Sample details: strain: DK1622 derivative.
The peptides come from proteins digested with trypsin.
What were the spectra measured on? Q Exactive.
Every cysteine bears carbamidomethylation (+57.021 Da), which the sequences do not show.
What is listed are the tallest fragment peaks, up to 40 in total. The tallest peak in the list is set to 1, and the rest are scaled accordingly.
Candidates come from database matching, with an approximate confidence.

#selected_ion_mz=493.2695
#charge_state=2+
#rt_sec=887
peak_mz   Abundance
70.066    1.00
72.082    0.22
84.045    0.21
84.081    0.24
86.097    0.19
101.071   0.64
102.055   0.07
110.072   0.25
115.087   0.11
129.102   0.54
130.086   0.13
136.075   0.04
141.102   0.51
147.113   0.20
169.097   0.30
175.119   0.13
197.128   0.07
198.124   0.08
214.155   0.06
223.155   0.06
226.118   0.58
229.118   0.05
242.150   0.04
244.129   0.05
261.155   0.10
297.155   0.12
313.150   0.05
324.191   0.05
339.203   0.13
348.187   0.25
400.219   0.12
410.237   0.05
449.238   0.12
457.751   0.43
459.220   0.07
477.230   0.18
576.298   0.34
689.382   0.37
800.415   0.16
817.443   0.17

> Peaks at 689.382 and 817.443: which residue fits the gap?
Between the peaks lies a gap of 128.061, matching glutamine (Q), for which the residue mass is 128.059.

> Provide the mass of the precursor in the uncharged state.
Mass (neutral) 984.524 Da, computed as (m/z − 1.00728) × 2.

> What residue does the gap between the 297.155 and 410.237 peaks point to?
Measured gap 113.082 versus residue mass 113.084: a match to leucine or isoleucine (L/I).

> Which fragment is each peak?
{"y(1) +K": 147.113, "y(2) +N": 261.155, "y(3) +S": 348.187, "y(4) +E": 477.230, "y(5) +V": 576.298, "y(6) +I": 689.382, "y(7) +Q": 817.443, "y(8)++ +P": 457.751, "b(2) +AP": 169.097, "b(3) +Q": 297.155, "b(4) +I": 410.237, "y(1)-H2O": 129.102, "y(1)-NH3": 130.086, "y(2)-NH3": 244.129, "y(4)-H2O": 459.220, "y(7)-NH3": 800.415, "y(7)-H2O++": 400.219, "y(8)-NH3++": 449.238, "a(2)": 141.102, "int. PQ-CO": 198.124, "int. QI-CO": 214.155, "int. PQ": 226.118, "int. VE": 229.118, "int. QI": 242.150, "int. PQI": 339.203, "immonium P": 70.066, "immonium V": 72.082, "immonium E-H2O": 84.045, "immonium K-NH3": 84.081, "immonium L/I": 86.097, "immonium Q": 101.071, "immonium E": 102.055}

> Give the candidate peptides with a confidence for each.
1. APQIVESNK [confident, 99%]

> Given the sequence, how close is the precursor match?
The computed m/z is 493.2693; the error is therefore +0.4 ppm.

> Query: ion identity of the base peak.
Peak at m/z 70.066, assigned immonium P: the immonium ion of proline.

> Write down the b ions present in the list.
b2, b3 and b4.